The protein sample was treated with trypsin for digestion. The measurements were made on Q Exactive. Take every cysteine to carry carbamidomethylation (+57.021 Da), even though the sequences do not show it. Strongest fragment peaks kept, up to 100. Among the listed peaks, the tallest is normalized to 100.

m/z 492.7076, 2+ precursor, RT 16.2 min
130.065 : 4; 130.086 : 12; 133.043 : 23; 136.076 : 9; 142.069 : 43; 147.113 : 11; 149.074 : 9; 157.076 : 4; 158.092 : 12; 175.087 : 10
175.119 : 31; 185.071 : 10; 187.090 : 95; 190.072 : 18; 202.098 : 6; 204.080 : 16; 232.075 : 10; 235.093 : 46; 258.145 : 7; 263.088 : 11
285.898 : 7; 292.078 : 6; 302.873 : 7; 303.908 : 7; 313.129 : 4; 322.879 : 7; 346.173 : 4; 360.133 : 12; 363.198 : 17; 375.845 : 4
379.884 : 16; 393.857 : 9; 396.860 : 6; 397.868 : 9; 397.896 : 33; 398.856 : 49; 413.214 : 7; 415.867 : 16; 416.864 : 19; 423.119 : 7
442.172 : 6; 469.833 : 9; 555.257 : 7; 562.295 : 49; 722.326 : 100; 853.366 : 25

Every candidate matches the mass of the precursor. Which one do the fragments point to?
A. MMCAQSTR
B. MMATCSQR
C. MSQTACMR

The answer is A.

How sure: 99%
Identified fragments: 175.119 = y1, 363.198 = y3, 562.295 = y5, 722.326 = y6, 853.366 = y7, 263.088 = b2, 423.119 = b3, 158.092 = y1-NH3, 346.173 = y3-NH3, 235.093 = a2, 360.133 = CAQ internal, 133.043 = C(cam) immonium